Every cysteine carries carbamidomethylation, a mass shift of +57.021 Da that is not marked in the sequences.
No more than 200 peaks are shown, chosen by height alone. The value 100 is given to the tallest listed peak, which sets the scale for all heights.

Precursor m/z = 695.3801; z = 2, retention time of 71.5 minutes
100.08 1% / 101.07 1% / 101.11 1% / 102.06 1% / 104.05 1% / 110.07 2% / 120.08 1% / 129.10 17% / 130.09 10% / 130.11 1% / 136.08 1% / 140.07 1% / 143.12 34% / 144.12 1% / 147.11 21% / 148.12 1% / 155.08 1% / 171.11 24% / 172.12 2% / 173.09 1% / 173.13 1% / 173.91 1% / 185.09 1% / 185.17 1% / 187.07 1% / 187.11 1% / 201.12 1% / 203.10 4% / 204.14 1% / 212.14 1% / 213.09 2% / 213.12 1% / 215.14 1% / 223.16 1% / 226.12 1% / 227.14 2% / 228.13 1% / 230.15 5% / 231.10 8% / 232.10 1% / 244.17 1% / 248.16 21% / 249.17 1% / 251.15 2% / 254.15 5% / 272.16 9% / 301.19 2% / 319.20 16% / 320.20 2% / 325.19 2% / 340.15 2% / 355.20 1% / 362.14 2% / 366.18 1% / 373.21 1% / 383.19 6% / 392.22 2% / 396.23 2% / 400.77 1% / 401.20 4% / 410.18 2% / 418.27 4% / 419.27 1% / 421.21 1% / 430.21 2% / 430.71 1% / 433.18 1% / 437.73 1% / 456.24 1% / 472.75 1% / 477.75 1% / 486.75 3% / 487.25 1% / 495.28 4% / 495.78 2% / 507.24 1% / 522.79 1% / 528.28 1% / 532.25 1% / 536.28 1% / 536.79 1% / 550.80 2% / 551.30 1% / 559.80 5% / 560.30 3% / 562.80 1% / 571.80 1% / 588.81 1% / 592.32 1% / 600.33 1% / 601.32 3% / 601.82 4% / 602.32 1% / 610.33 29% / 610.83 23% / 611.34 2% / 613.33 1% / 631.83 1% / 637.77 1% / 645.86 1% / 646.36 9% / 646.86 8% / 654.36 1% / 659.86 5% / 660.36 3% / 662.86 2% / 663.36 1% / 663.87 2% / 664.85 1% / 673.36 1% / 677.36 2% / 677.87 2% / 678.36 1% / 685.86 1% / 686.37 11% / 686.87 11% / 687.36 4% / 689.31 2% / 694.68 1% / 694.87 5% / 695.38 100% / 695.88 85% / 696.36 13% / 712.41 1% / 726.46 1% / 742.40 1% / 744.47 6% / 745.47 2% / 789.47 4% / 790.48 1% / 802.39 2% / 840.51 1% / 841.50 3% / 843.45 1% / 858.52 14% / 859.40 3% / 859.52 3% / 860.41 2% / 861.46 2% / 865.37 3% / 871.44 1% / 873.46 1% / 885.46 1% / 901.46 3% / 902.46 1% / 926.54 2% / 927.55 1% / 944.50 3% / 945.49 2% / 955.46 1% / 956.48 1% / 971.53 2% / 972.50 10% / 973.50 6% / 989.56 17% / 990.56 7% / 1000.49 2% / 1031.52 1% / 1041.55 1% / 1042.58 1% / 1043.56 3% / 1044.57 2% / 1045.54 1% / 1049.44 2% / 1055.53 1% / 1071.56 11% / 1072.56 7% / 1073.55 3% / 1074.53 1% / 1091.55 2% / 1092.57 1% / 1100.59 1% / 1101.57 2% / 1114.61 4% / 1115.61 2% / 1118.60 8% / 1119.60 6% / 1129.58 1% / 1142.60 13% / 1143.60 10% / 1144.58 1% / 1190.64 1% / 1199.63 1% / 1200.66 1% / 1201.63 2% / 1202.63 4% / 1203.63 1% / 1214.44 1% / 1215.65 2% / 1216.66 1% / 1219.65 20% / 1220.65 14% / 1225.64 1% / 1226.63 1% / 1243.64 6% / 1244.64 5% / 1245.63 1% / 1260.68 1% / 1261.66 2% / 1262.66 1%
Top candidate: AVTEMNGRIVATK (secure)
Precursor error: +0.8 ppm
Intensity explained: 83%
Bonds covered: 11 of 12
Peak identities: 147.11 (y(1)); 248.16 (y(2)); 319.20 (y(3)); 418.27 (y(4)); 744.47 (y(7)); 858.52 (y(8)); 989.56 (y(9)); 495.28 (y(9)^2+); 1118.60 (y(10)); 559.80 (y(10)^2+); 1219.65 (y(11)); 610.33 (y(11)^2+); 659.86 (y(12)^2+); 171.11 (b(2)); 272.16 (b(3)); 401.20 (b(4)); 859.40 (b(8)); 430.21 (b(8)^2+); 972.50 (b(9)); 486.75 (b(9)^2+); 1071.56 (b(10)); 536.28 (b(10)^2+); 1142.60 (b(11)); 571.80 (b(11)^2+); 1243.64 (b(12)); 129.10 (y(1)-18); 130.09 (y(1)-17); 230.15 (y(2)-18); 301.19 (y(3)-18); 726.46 (y(7)-18); 840.51 (y(8)-18); 841.50 (y(8)-17); 1100.59 (y(10)-18); 1101.57 (y(10)-17); 550.80 (y(10)-18^2+); 1201.63 (y(11)-18); 1202.63 (y(11)-17); 601.32 (y(11)-18^2+); 601.82 (y(11)-17^2+); 254.15 (b(3)-18); 383.19 (b(4)-18); 421.21 (b(8)-18^2+); 477.75 (b(9)-18^2+); 562.80 (b(11)-18^2+); 1225.64 (b(12)-18); 1226.63 (b(12)-17); 613.33 (b(12)-18^2+); 143.12 (a(2)); 244.17 (a(3)); 373.21 (a(4)); 944.50 (a(9)); 1114.61 (a(11)); 1215.65 (a(12)); 686.37 (prec-18^2+); 686.87 (prec-17^2+); 695.38 (prec^2+); 155.08 (internal-AT-18); 173.09 (internal-AT); 173.13 (internal-VT-28); 201.12 (internal-VT); 203.10 (internal-TE-28); 213.09 (internal-TE-18); 231.10 (internal-TE); 362.14 (internal-TEM); 101.11 (immonium K); 102.06 (immonium E); 104.05 (immonium M); 130.11 (y(1)-18 M+1); 144.12 (a(2) M+1); 148.12 (y(1) M+1); 172.12 (b(2) M+1); 232.10 (internal-TE M+1); 249.17 (y(2) M+1); 320.20 (y(3) M+1); 419.27 (y(4) M+1); 430.71 (b(8)^2+ M+1); 487.25 (b(9)^2+ M+1); 495.78 (y(9)^2+ M+1); 551.30 (y(10)-18^2+ M+1); 560.30 (y(10)^2+ M+1); 602.32 (y(11)-17^2+ M+1); 610.83 (y(11)^2+ M+1); 660.36 (y(12)^2+ M+1); 695.88 (prec^2+ M+1); 745.47 (y(7) M+1); 859.52 (y(8) M+1); 860.41 (b(8) M+1); 973.50 (b(9) M+1); 990.56 (y(9) M+1); 1072.56 (b(10) M+1); 1115.61 (a(11) M+1); 1119.60 (y(10) M+1); 1143.60 (b(11) M+1); 1203.63 (y(11)-17 M+1); 1216.66 (a(12) M+1); 1220.65 (y(11) M+1); 1244.64 (b(12) M+1)

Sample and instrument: The specimen is from Homo sapiens. Conditions of this sample: method: Q Exactive, LC-MS/MS. The proteins were cleaved with trypsin. Fragmentation = HCD.